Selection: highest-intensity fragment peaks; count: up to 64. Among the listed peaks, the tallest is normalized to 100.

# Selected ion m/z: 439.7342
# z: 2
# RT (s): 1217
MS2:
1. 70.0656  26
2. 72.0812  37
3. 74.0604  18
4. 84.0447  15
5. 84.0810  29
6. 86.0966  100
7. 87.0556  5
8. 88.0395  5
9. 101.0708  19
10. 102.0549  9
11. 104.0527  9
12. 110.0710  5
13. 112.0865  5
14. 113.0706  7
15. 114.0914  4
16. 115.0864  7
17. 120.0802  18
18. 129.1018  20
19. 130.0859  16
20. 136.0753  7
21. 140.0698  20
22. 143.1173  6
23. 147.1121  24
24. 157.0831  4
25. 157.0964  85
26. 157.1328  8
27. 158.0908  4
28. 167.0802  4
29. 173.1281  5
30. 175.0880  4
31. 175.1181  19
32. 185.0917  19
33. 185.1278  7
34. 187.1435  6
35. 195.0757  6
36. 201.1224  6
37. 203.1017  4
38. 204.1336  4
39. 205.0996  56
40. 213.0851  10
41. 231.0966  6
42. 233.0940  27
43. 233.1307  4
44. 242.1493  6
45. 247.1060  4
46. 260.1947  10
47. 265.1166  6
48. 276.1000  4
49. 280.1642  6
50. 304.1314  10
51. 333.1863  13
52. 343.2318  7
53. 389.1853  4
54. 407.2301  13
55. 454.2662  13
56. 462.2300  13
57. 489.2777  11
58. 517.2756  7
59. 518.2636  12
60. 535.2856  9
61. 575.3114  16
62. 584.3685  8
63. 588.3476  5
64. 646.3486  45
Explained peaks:
| m/z | ion |
|---|---|
| 147.1121 | y1 |
| 260.1947 | y2 |
| 407.2301 | y3 |
| 535.2856 | y4 |
| 231.0966 | b2 |
| 129.1018 | y1-H2O |
| 130.0859 | y1-NH3 |
| 343.2318 | y3-CH4SO |
| 517.2756 | y4-H2O |
| 518.2636 | y4-NH3 |
| 213.0851 | b2-H2O |
| 102.0549 | a1 |
| 203.1017 | a2 |
| 389.1853 | internal LQM(+15.99) |
| 74.0604 | imm. T |
| 84.0447 | imm. E-H2O |
| 84.0810 | imm. K-NH3 |
| 86.0966 | imm. L/I |
| 101.0708 | imm. Q |
| 104.0527 | imm. M |
Rank 1: ETLQM(+15.99)LK
Confidence in the match: 0.65
Next best: ETLQM(+15.99)IK (0.30)

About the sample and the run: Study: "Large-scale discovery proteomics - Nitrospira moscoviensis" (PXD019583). Material from Nitrospira moscoviensis was analysed. Conditions of this sample: run type: fraction series; strain: M-1; genome: NZ_CP011801.1; material: cells; medium: NOB mineral salts medium with nitrite; setting: membrane bioreactor, steady state; extract: soluble protein fraction, high pH reversed-phase fractionated; fraction: high pH fraction 2. The protein sample was treated with trypsin for digestion. MS used: Q Exactive.